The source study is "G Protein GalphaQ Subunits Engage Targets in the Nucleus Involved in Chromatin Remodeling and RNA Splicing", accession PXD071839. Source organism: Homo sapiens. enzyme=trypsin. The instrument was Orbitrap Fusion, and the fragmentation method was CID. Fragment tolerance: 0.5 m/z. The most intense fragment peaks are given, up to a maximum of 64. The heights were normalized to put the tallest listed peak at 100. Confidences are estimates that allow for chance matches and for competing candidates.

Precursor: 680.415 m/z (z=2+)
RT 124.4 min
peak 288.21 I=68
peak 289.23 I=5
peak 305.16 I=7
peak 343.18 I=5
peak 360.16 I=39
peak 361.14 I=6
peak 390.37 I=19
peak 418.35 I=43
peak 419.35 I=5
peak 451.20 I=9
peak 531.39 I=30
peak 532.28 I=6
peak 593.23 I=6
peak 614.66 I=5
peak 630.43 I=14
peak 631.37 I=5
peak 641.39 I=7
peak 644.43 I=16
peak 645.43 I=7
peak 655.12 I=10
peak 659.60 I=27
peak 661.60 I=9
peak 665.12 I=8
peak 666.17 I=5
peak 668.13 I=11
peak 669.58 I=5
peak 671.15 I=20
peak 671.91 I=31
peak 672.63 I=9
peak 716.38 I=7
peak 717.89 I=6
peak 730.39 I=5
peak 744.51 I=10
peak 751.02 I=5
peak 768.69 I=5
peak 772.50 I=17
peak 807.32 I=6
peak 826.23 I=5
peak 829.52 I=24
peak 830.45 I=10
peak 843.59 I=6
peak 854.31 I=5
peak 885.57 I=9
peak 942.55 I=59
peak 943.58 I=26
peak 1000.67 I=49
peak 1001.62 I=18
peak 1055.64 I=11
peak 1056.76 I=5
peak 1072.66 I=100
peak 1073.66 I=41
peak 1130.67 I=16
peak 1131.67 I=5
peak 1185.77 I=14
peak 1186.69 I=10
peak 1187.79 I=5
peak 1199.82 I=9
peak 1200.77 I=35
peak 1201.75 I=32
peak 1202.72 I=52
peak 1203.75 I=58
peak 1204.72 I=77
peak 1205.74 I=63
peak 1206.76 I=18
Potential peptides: {"[TMTpro]-LIVNVNDLR": 0.90}
Chemical formula: C54[13C]7H107N15[15N]2O17
Monoisotopic mass: 1358.8206 Da
Observed mass: 1358.815 Da
Stretches of unproven order: N6-D7
Ions assigned:
y2	288.21
a1	390.37
b1	418.35
b1+i	419.35
b2	531.39
b2+i	532.28
b3	630.43
b3+i	631.37
precursor-18^2	671.91
y6	730.39
b4	744.51
y7	829.52
y7+i	830.45
b5	843.59
y8	942.55
y8+i	943.58
b7-17	1055.64
b7-17+i	1056.76
b7	1072.66
b7+i	1073.66
b8	1185.77
b8+i	1186.69